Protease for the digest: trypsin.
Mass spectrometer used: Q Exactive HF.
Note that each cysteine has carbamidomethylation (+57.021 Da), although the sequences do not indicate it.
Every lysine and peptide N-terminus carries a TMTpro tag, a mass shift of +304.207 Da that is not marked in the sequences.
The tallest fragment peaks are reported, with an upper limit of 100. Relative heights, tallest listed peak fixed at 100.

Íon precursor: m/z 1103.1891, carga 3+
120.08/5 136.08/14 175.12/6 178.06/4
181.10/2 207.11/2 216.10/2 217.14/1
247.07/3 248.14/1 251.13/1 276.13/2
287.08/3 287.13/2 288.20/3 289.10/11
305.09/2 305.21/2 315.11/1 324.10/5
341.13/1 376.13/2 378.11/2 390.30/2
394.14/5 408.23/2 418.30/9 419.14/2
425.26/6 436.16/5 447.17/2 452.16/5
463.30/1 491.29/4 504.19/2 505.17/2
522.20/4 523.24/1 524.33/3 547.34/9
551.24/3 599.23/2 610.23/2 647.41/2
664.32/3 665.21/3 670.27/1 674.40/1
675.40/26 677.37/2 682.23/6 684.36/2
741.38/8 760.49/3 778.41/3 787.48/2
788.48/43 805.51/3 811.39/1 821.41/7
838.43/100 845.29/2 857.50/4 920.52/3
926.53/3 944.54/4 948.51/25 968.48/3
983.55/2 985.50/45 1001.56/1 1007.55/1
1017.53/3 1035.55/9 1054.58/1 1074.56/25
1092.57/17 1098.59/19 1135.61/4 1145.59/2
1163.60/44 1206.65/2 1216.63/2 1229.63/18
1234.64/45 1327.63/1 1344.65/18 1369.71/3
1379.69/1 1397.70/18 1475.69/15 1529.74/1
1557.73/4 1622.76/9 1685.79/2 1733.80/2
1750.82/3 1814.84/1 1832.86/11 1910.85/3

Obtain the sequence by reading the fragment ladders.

Given a precursor m/z of 1103.1891 and a charge of 3+, the neutral mass equals 3306.545 Da.

y ladder, starting at 19.018 for water plus a proton, read from the C-terminus:
y1 175.12: +156.10 = R
y2 288.20: +113.08 = L/I
y3 425.26: +137.06 = H
y4 524.33: +99.07 = V
y5 684.36: +160.03 = C(+57.02)
y6 741.38: +57.02 = G
y7 838.43: +97.05 = P
y8 985.50: +147.07 = F
y9 1098.59: +113.09 = L/I
y10 1229.63: +131.04 = M
y11 1344.65: +115.02 = D
y12 1475.69: +131.04 = M
y13 1622.76: +147.07 = F
y14 1750.82: +128.06 = Q
y15 1910.85: +160.03 = C(+57.02)
How far from the last y ion to MH+? 1396.70 = residues left unassigned

The b-ion series, read from the N-terminus, with a start of 1.007 (one proton):
b1 418.30: +417.29 = L/I with the terminal +304.21
b2 547.34: +129.04 = E
b3 675.40: +128.06 = Q
b4 788.48: +113.08 = L/I
b5 948.51: +160.03 = C(+57.02)
b6 1035.55: +87.04 = S
b7 1092.57: +57.02 = G
b8 1163.60: +71.03 = A
b9 1234.64: +71.04 = A
b10 1397.70: +163.06 = Y
b11 1557.73: +160.03 = C(+57.02)
b12 1685.79: +128.06 = Q
b13 1832.86: +147.07 = F

The matched peptide is IEQLCSGAAYCQFMDMLFPGCVHLR, calculated mass 3306.544 Da. Caveat: nothing in these steps tells L from I.

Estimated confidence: almost certain, 99%
Labelled peaks: 120.08 imm(F); 136.08 imm(Y); 175.12 y1; 216.10 internal-SGA; 247.07 internal-MD; 248.14 internal-QF-CO; 276.13 internal-QF; 287.08 internal-CSG-H2O; 287.13 internal-SGAA; 288.20 y2; 289.10 internal-CQ; 305.09 internal-CSG; 305.21 tag ion; 315.11 internal-PGC; 324.10 internal-YC; 376.13 internal-CSGA; 378.11 internal-MDM; 390.30 a1; 394.14 internal-FMD; 408.23 y3-NH3; 418.30 b1; 425.26 y3; 436.16 internal-CQF; 452.16 internal-YCQ; 522.20 internal-QFMD; 524.33 y4; 547.34 b2; 551.24 internal-PGCVH; 599.23 internal-YCQF; 647.41 a3; 664.32 y11-NH3++; 675.40 b3; 684.36 y5; 741.38 y6; 760.49 a4; 788.48 b4; 821.41 y7-NH3; 838.43 y7; 920.52 a5; 948.51 b5; 968.48 y8-NH3; 985.50 y8; 1007.55 a6; 1017.53 b6-H2O; 1035.55 b6; 1074.56 b7-H2O; 1092.57 b7; 1098.59 y9; 1135.61 a8; 1145.59 b8-H2O; 1163.60 b8; 1206.65 a9; 1216.63 b9-H2O; 1229.63 y10; 1234.64 b9; 1327.63 y11-NH3; 1344.65 y11; 1369.71 a10; 1379.69 b10-H2O; 1397.70 b10; 1475.69 y12; 1529.74 a11; 1557.73 b11; 1622.76 y13; 1685.79 b12; 1733.80 y14-NH3; 1750.82 y14; 1814.84 b13-H2O; 1832.86 b13; 1910.85 y15